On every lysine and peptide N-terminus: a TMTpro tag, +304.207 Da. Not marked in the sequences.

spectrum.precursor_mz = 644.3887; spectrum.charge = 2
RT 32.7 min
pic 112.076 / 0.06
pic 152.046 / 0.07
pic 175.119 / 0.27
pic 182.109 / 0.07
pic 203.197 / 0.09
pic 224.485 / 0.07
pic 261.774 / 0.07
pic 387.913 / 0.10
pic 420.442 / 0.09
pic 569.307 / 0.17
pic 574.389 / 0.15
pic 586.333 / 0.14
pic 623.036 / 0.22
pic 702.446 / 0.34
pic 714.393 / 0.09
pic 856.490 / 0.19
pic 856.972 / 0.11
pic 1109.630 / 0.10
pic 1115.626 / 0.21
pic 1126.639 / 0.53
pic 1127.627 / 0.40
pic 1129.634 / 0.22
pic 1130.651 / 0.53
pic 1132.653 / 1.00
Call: GLVQPGGSLR
Confidence: 75%
Annotated peaks: 175.119 -> y1, 569.307 -> y6-NH3, 574.389 -> b3, 586.333 -> y6, 702.446 -> b4, 714.393 -> y7

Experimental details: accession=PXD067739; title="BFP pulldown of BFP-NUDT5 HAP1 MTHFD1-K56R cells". Sample source (organism): Homo sapiens. Conditions of this sample: strain: HAP1; material: cells; genotype: MTHFD1 K56R; extract: BFP pulldown. Peptides were produced with trypsin as the protease. Mass spectrometer Orbitrap Fusion Lumos, fragmentation HCD.